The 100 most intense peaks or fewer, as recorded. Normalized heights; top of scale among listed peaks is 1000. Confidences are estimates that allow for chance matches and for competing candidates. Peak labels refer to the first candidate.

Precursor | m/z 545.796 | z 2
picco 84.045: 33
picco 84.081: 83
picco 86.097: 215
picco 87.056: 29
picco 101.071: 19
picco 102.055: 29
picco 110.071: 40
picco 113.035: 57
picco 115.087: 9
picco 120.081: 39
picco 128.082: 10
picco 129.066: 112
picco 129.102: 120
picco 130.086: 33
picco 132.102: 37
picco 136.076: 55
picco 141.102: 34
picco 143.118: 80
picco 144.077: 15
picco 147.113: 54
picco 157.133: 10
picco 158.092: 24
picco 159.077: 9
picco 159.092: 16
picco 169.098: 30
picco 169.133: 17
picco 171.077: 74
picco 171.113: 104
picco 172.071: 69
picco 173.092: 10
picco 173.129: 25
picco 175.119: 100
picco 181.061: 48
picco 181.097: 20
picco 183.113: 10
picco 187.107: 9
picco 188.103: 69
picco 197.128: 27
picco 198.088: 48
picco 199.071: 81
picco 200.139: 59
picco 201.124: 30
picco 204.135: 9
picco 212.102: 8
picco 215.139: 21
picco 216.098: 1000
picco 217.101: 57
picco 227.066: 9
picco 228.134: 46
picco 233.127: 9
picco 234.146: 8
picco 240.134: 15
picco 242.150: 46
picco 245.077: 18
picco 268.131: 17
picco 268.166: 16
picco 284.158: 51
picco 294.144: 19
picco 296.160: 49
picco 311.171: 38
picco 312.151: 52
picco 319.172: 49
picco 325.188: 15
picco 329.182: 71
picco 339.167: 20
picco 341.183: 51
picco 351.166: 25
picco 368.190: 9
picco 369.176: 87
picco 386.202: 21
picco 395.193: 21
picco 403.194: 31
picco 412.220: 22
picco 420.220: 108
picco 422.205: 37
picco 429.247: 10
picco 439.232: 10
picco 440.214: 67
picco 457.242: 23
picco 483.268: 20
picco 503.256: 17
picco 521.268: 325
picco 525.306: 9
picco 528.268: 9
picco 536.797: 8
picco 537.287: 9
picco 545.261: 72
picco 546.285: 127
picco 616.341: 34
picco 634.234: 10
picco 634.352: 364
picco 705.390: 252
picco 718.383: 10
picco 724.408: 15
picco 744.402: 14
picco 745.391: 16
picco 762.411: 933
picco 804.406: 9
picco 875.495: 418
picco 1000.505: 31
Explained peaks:
| m/z | ion |
|---|---|
| 86.097 | immonium L/I |
| 87.056 | immonium N |
| 101.071 | GA-CO internal |
| 129.066 | GA internal |
| 143.118 | LG-CO internal |
| 158.092 | y1-NH3 |
| 159.077 | TG internal |
| 171.113 | LG internal |
| 175.119 | y1 |
| 188.103 | a2 |
| 197.128 | LT-H2O internal |
| 198.088 | b2-H2O |
| 199.071 | b2-NH3 |
| 200.139 | NL-CO internal |
| 215.139 | LT internal |
| 216.098 | b2 |
| 217.101 | b2+i |
| 228.134 | NL internal |
| 242.150 | LGA internal |
| 311.171 | b3-H2O |
| 319.172 | y3 |
| 329.182 | b3 |
| 368.190 | b4-H2O |
| 369.176 | b4-NH3 |
| 386.202 | b4 |
| 403.194 | y4-NH3 |
| 420.220 | y4 |
| 429.247 | y9-H2O^2 |
| 439.232 | b5-H2O |
| 440.214 | b5-NH3 |
| 457.242 | b5 |
| 503.256 | y5-H2O |
| 521.268 | y5 |
| 536.797 | parent-H2O^2 |
| 537.287 | parent-NH3^2 |
| 616.341 | y6-H2O |
| 634.352 | y6 |
| 705.390 | y7 |
| 744.402 | y8-H2O |
| 745.391 | y8-NH3 |
| 762.411 | y8 |
| 875.495 | y9 |
Possible sequences:
1) TNLGALTTGSR (prob. 99%)
Bond coverage: 8 of 10
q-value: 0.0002
Protein: Riboflavin synthase (BJF96_g8478, A0A2J8BTT7)
Position in protein: 75-85
Taxon: Verticillium dahliae
Termini: one end was not made by the enzyme
Order not shown by the fragments: T1-N2, G9-S10

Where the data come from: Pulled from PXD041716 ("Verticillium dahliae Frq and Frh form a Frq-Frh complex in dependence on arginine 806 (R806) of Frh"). Species sampled: Verticillium dahliae JR2. Digested with trypsin. Instrument of acquisition: Q Exactive HF. These are deconvoluted peaks, so an ion of higher charge, the precursor included, can appear at its 1+ m/z.